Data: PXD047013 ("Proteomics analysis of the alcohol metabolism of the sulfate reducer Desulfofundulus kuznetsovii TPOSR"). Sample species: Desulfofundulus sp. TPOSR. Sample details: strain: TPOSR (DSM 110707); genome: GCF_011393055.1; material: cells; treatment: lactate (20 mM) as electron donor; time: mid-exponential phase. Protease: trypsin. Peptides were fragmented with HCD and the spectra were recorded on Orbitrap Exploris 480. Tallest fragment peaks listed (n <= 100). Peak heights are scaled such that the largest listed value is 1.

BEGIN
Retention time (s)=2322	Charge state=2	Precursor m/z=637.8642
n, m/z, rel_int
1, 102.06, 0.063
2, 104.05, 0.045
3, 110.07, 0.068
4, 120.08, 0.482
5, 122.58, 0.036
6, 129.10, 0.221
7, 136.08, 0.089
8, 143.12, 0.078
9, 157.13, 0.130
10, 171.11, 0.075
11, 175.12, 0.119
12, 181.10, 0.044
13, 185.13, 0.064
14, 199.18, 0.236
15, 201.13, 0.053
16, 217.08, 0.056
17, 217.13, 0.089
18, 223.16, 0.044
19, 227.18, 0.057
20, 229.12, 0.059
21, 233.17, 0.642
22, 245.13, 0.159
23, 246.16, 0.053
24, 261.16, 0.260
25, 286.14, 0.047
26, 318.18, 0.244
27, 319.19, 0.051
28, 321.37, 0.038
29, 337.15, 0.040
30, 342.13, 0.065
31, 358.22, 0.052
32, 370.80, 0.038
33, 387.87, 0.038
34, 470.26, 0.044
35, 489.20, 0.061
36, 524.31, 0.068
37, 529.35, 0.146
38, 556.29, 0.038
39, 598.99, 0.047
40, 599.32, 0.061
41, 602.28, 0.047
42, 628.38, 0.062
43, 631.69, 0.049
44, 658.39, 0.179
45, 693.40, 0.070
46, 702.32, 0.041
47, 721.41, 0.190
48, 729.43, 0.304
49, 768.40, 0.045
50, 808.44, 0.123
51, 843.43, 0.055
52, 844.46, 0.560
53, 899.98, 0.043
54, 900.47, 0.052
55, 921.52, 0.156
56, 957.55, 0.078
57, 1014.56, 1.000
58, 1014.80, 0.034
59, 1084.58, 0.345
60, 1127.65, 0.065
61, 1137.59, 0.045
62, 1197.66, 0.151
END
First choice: FLGLDAEALVAR 99%
Modified residues: none
Intensity explained: 60%
From protein: Cytoskeleton protein RodZ-like C-terminal domain-containing protein (SAMN02745219_00339, A0A1M6B7U5)
Location: 54-65
Observed mass: 1273.714 Da
Order not fixed by the main ion series: A8-V10
Annotated peaks: 102.06 [imm(E)], 120.08 [imm(F)], 143.12 [internal-LG-28], 157.13 [internal-AL-28], 171.11 [internal-LG], 175.12 [y1], 185.13 [internal-AL], 201.13 [internal-LD-28], 229.12 [internal-LD], 233.17 [a2], 246.16 [y2], 261.16 [b2], 286.14 [internal-GLD], 318.18 [b3], 529.35 [y5], 599.32 [b6-18], 658.39 [y6], 729.43 [y7], 844.46 [y8], 957.55 [y9], 1014.56 [y10], 1127.65 [y11]